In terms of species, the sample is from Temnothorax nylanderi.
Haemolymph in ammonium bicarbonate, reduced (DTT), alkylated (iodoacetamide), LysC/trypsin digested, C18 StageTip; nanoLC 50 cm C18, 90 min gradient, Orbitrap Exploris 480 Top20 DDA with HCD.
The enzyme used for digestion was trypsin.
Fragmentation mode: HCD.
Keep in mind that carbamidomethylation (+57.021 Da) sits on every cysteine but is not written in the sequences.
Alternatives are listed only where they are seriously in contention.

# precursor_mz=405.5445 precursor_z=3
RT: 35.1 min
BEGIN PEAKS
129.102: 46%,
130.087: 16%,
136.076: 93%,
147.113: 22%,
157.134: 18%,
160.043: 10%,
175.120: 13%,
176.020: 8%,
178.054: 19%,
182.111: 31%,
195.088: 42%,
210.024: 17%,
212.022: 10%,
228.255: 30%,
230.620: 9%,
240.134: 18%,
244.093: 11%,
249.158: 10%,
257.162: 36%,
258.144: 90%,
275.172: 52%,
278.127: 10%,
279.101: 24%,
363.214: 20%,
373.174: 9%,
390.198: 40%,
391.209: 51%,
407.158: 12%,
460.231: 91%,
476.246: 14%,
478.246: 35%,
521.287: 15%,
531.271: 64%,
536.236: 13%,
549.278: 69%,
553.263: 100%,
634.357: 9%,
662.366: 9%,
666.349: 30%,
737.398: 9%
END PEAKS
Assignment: HGPVSAIYDQK
Chance of being right: 0.99
PTMs: none; Molecular formula: C54H83N15O17; Cleavages seen: 8 of 10; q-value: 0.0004; Precursor neutral mass: 1213.612 Da; Order not shown by the fragments: H1-G2, P3-V4
Fragment ions:
ion	m/z
y1-H2O	129.102
y1-NH3	130.087
immonium Y	136.076
y1	147.113
b2	195.088
b5-H2O²⁺	230.620
int. DQ	244.093
y2-H2O	257.162
y2-NH3	258.144
y2	275.172
int. YD	279.101
a4	363.214
y3-NH3	373.174
y3	390.198
b4	391.209
int. YDQ	407.158
b5-H2O	460.231
b5	478.246
a6	521.287
b6-H2O	531.271
y4-NH3	536.236
b6	549.278
y4	553.263
b7	662.366
y5	666.349